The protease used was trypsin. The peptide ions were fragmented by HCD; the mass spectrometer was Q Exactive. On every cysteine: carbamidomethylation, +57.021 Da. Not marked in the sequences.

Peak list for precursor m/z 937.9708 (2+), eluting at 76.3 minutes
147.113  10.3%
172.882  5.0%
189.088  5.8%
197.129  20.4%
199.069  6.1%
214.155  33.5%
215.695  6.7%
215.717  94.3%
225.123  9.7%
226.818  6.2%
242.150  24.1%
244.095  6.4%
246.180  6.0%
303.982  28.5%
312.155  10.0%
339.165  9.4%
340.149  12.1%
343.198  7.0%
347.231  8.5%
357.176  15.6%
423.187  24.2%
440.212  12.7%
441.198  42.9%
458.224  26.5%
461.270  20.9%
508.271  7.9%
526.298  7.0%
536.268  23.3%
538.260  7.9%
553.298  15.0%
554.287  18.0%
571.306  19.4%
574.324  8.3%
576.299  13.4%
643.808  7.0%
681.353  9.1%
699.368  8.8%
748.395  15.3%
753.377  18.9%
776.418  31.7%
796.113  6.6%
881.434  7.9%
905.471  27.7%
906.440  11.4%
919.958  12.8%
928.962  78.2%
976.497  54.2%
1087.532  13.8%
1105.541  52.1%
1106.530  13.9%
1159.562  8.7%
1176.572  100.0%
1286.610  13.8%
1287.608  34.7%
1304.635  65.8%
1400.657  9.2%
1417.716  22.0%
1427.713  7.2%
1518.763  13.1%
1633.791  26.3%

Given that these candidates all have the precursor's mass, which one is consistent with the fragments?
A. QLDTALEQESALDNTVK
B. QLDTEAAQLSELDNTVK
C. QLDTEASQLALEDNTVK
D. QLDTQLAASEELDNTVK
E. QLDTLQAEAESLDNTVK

QLDTLQAEAESLDNTVK, candidate E. b and y ions matched: 12 for A, 12 for B, 11 for C, 14 for D and 18 for E.

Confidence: 0.99
Assigned peaks: 147.113 -> y1, 214.155 -> a2, 225.123 -> b2-17, 242.150 -> b2, 246.180 -> y2, 339.165 -> b3-18, 340.149 -> b3-17, 343.198 -> internal TLQ, 347.231 -> y3, 357.176 -> b3, 440.212 -> b4-18, 441.198 -> b4-17, 458.224 -> b4, 461.270 -> y4, 553.298 -> b5-18, 554.287 -> b5-17, 571.306 -> b5, 576.299 -> y5, 643.808 -> y12-18^2, 681.353 -> b6-18, 699.368 -> b6, 753.377 -> b7-17, 776.418 -> y7, 881.434 -> b8-18, 928.962 -> precursor-18^2, 976.497 -> y9, 1087.532 -> y10-18, 1105.541 -> y10, 1159.562 -> y11-17, 1176.572 -> y11, 1286.610 -> y12-18, 1287.608 -> y12-17, 1304.635 -> y12, 1417.716 -> y13, 1518.763 -> y14, 1633.791 -> y15